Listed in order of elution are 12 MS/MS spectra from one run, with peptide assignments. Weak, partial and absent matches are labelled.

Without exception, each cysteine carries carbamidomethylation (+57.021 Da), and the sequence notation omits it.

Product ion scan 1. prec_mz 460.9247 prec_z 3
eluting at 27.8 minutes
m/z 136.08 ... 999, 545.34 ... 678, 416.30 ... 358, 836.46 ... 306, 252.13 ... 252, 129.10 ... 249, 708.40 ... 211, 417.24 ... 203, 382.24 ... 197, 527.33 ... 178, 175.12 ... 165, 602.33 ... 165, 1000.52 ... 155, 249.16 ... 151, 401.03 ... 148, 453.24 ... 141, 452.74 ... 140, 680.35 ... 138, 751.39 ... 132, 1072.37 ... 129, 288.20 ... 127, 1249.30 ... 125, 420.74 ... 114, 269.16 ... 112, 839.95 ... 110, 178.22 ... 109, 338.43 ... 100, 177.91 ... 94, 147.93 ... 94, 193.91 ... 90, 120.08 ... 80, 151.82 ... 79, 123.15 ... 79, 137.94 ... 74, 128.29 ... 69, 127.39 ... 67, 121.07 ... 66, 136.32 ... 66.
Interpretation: (+26)-NKIYGAYELRK, highly likely
Taxon: Flavobacterium johnsoniae
Assigned peaks:
129.10 y1-H2O
136.08 immonium Y
252.13 b2-NH3
269.16 b2
382.24 b3
416.30 y3
527.33 y4-H2O
545.34 y4
602.33 b5
708.40 y5
836.46 y7

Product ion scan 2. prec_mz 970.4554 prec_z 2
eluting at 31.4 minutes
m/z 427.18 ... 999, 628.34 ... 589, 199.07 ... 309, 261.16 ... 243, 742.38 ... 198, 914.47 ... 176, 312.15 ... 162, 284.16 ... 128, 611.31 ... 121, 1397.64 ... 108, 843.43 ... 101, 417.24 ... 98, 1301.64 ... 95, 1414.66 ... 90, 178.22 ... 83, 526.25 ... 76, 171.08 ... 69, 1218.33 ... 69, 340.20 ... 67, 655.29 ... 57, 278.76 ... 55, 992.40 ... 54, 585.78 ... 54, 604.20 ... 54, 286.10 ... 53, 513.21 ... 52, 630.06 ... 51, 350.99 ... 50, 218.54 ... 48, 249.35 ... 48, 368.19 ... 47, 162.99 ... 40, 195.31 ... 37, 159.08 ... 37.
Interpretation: (+26)-DGLDVNSNNAATNPNGVNK, highly likely
Taxon: Flavobacterium johnsoniae
Assigned peaks:
171.08 a2
199.07 b2
261.16 y2
284.16 a3
312.15 b3
368.19 internal PNGV
417.24 y4
427.18 b4
526.25 b5
611.31 y6-NH3
628.34 y6
742.38 y7
843.43 y8
914.47 y9
1397.64 y14-NH3
1414.66 y14

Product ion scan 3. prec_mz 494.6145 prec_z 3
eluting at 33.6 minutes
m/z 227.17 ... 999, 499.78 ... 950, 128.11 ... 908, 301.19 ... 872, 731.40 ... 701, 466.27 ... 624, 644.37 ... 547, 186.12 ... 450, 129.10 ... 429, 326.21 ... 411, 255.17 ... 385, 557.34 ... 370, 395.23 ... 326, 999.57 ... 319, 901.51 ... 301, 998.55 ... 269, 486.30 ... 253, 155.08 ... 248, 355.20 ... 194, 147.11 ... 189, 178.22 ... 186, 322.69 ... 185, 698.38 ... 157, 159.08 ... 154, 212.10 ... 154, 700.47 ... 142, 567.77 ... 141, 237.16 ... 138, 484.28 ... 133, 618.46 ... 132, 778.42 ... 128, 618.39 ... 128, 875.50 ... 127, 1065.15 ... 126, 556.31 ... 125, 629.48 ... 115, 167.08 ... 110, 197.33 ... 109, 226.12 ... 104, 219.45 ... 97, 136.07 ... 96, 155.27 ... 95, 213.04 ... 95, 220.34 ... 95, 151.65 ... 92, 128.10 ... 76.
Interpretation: (ac)-IVASAPGLSSAGKPGK, highly likely
Chemical formula: C65H112N18O21
Taxon: Flavobacterium johnsoniae
Assigned peaks:
128.11 a1
129.10 y1-H2O
147.11 y1
155.08 internal PG
159.08 internal AS
186.12 y2-H2O
226.12 internal APG
227.17 a2
237.16 b2-H2O
255.17 b2
301.19 y3
322.69 y7^2+
326.21 b3
355.20 internal PGLS
395.23 b4-H2O
466.27 b5-H2O
484.28 b5
486.30 y5
499.78 y11^2+
557.34 y6
644.37 y7
731.40 y8
901.51 y10

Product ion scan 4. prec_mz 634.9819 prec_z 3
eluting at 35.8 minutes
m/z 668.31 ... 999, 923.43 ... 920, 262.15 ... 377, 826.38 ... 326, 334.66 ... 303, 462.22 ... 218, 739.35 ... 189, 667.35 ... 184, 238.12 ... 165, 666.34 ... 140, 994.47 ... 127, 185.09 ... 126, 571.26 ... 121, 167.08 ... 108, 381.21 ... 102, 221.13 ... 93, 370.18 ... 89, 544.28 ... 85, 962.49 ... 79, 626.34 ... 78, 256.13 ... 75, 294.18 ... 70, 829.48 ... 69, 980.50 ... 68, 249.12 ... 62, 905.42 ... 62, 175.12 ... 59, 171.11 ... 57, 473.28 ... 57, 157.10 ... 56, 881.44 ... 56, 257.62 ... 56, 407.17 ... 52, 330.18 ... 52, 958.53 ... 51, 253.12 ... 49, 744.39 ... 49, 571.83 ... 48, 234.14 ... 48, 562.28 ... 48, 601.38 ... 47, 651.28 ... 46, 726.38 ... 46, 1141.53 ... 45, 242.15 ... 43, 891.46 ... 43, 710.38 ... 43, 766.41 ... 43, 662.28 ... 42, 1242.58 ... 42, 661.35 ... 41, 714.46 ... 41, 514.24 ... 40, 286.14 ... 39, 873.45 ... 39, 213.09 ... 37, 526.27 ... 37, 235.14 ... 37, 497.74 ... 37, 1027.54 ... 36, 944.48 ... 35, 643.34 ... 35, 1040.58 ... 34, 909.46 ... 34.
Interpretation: (ac)-IDKYVTFAPSAPGHDSR, more likely than not
Assigned peaks:
157.10 internal PS-CO
167.08 internal PS-H2O
175.12 y1
185.09 internal PS
221.13 internal TF-CO
238.12 internal APS-H2O
249.12 internal TF
253.12 b2-H2O
256.13 internal APS
257.62 y4^2+
262.15 y2
334.66 y6^2+
370.18 y7^2+
381.21 b3-H2O
407.17 internal PGHD
462.22 y9^2+
497.74 y10^2+
514.24 y4
544.28 b4-H2O
562.28 b4
571.26 y5
643.34 b5-H2O
651.28 y6-NH3
661.35 b5
668.31 y6
739.35 y7
744.39 b6-H2O
826.38 y8
891.46 b7-H2O
905.42 y9-H2O
909.46 b7
923.43 y9
962.49 b8-H2O
980.50 b8
994.47 y10
1141.53 y11
1242.58 y12

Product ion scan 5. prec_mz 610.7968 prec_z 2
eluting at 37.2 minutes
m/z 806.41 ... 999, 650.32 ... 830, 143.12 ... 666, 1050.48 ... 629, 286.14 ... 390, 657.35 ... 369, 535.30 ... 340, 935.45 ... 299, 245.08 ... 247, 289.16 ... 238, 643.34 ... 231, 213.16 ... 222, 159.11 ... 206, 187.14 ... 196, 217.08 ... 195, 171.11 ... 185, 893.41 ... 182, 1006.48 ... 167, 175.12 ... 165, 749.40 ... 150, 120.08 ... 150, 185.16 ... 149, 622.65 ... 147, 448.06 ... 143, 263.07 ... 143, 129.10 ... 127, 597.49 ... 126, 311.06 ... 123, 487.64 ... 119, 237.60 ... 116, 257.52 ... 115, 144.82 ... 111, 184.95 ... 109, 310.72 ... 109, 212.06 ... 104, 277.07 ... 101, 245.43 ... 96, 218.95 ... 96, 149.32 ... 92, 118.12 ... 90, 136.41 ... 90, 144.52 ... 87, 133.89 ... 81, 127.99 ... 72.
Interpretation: GLDEGVDFVGGR, almost certain
Chemical formula: C52H81N15O19
Taxon: Flavobacterium johnsoniae
Assigned peaks:
120.08 immonium F
143.12 a2
171.11 b2
175.12 y1
217.08 internal DE-CO
245.08 internal DE
286.14 b3
289.16 y3
535.30 y5
650.32 y6
749.40 y7
806.41 y8
935.45 y9
1050.48 y10

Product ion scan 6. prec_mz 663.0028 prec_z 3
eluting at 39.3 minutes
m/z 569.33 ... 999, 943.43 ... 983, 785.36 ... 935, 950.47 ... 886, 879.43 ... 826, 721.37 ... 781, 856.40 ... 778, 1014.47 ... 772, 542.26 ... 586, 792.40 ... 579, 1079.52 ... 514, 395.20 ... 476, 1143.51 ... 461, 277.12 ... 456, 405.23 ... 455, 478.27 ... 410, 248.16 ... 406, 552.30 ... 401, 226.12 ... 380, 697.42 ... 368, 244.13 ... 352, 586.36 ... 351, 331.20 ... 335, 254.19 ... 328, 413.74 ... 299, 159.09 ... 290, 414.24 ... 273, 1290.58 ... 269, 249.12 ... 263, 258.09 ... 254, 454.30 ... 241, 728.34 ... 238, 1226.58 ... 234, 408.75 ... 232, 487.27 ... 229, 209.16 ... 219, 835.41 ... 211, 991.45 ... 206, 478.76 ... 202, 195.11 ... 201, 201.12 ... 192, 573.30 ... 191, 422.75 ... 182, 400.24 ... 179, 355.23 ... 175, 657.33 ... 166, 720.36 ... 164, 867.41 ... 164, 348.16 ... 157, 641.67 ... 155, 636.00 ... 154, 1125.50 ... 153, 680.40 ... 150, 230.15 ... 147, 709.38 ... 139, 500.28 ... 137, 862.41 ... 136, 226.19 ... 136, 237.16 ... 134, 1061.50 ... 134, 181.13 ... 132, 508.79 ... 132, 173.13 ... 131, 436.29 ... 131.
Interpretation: (+26)-KVTVDKFEASAGWFM(ox)TK, highly likely
Taxon: Flavobacterium johnsoniae
Assigned peaks:
159.09 immonium W
173.13 internal VT-CO
201.12 internal VT
226.19 a2
230.15 y2-H2O
237.16 b2-NH3
244.13 internal DK
248.16 y2
249.12 internal FE-CO
254.19 b2
277.12 internal FE
331.20 y3-CH4SO
348.16 internal FEA
355.23 b3
395.20 y3
413.74 b7-H2O^2+
414.24 b7-NH3^2+
422.75 b7^2+
436.29 b4-H2O
454.30 b4
478.27 b8-H2O^2+
478.76 b8-NH3^2+
487.27 b8^2+
542.26 y4
552.30 b5-NH3
569.33 b5
641.67 prec-CH4SO^3+
657.33 prec-NH3^3+
680.40 b6-NH3
697.42 b6
721.37 y6-CH4SO
728.34 y5
785.36 y6
792.40 y7-CH4SO
835.41 y15-CH4SO^2+
856.40 y7
867.41 y15^2+
879.43 y8-CH4SO
943.43 y8
950.47 y9-CH4SO
1014.47 y9
1079.52 y10-CH4SO
1125.50 y10-H2O
1143.51 y10
1226.58 y11-CH4SO
1290.58 y11

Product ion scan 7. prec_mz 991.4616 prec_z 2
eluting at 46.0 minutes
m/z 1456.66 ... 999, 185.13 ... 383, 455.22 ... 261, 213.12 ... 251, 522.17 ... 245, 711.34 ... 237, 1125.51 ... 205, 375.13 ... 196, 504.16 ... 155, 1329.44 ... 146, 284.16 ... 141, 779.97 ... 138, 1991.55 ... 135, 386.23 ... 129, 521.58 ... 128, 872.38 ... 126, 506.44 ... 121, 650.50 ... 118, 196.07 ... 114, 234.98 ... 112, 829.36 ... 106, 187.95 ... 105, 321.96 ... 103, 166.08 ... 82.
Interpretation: (+26)-SVANGAPAYWNNPYFER, about even
Assigned peaks:
185.13 a2
213.12 b2
284.16 b3
455.22 b5
711.34 y5
1125.51 y8
1456.66 y11

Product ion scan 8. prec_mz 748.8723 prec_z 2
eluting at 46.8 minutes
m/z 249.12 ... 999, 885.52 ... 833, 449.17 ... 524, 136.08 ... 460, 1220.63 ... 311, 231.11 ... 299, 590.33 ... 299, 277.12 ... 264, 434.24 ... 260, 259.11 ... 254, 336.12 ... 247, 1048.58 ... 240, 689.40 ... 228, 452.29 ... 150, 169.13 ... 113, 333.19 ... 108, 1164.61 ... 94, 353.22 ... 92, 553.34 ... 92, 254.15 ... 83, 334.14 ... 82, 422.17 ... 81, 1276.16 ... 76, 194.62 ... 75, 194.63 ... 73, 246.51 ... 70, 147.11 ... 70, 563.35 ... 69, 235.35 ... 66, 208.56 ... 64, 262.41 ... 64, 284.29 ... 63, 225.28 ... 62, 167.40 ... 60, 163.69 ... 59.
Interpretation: (ac)-AYGDYPVVGVTWK, highly likely
Chemical formula: C72H101N15O20
Taxon: Flavobacterium johnsoniae
Assigned peaks:
136.08 immonium Y
147.11 y1
249.12 a2
259.11 b2-H2O
277.12 b2
333.19 y2
334.14 b3
336.12 internal YGD
353.22 internal PVVG
434.24 y3
449.17 b4
452.29 internal PVVGV
553.34 internal PVVGVT
590.33 y5
689.40 y6
885.52 y8
1048.58 y9
1220.63 y11

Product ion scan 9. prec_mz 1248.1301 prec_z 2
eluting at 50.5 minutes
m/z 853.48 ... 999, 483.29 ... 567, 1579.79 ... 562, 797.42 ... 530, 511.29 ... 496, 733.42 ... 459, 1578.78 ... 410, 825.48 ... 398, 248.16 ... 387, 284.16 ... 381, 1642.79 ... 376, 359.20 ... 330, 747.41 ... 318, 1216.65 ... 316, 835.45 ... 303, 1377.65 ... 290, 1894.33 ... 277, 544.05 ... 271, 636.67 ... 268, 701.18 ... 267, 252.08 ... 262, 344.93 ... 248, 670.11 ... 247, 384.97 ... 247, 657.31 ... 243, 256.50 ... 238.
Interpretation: (+26)-KEAGVTAGLPDYINGWGFM(ox)VVTK, less likely
Assigned peaks:
248.16 y2
284.16 b2
483.29 a5
511.29 b5
733.42 y7-CH4SO
797.42 y7
825.48 a9
853.48 b9
1578.78 y14-CH4SO
1579.79 y14-CH4SO isotope
1642.79 y14

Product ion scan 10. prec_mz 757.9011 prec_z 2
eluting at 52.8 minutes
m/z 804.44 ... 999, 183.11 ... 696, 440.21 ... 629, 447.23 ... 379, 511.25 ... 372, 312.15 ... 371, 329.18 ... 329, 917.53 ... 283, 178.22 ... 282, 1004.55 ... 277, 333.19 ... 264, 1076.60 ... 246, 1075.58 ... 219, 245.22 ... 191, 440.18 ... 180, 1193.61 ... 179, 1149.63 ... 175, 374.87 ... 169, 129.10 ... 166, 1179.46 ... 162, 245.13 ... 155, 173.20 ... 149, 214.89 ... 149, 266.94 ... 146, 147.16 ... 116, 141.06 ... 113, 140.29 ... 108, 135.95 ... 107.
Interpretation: (+26)-VGEQASLPFLNWK, highly likely
Taxon: Flavobacterium johnsoniae
Assigned peaks:
129.10 y1-H2O
183.11 b2
245.13 internal PF
312.15 b3
333.19 y2
440.21 b4
447.23 y3
511.25 b5
804.44 y6
917.53 y7
1004.55 y8
1075.58 y9
1076.60 y9 isotope

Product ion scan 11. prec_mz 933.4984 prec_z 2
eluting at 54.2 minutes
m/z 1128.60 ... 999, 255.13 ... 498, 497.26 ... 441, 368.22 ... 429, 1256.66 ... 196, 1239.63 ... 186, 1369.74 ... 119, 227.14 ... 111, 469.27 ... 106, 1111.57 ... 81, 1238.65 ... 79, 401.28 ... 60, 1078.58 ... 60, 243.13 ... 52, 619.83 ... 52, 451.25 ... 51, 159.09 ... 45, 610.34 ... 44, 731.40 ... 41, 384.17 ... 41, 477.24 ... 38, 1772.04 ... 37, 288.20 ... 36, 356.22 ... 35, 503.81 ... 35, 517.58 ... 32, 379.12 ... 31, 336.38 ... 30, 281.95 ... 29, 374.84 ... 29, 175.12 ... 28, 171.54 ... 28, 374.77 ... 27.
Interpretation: (+26)-IDLEIQPVSNSQDLLR, highly likely
Taxon: Flavobacterium johnsoniae
Assigned peaks:
175.12 y1
227.14 a2
243.13 internal LE
255.13 b2
288.20 y2
356.22 internal LEI
368.22 b3
401.28 y3
469.27 a4
497.26 b4
610.34 b5
619.83 y11-H2O^2+
731.40 y6
1111.57 y10-NH3
1128.60 y10
1238.65 y11-H2O
1239.63 y11-NH3
1256.66 y11
1369.74 y12

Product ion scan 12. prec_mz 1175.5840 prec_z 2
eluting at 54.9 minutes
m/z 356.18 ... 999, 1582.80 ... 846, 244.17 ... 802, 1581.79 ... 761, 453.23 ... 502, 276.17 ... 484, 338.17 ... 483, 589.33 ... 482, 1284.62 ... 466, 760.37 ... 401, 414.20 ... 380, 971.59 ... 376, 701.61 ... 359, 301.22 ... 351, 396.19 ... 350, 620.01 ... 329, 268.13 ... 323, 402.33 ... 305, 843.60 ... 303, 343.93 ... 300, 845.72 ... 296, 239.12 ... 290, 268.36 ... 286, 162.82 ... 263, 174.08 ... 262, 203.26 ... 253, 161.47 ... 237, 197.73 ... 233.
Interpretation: (+26)-ITDPSTQPSIMSYLNSPTFPK, about even
Assigned peaks:
244.17 y2
338.17 b3-H2O
356.18 b3
414.20 internal PSTQ
453.23 b4
589.33 y5
1284.62 b12
1581.79 y14
1582.80 y14 isotope

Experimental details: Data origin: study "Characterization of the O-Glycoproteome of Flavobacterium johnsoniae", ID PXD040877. Sample from Flavobacterium johnsoniae UW101. The sample: strain: UW101; extract: SDS-PAGE gel bands, trypsin digest. Proteolysis: trypsin. Analysis was carried out on Orbitrap Fusion Lumos.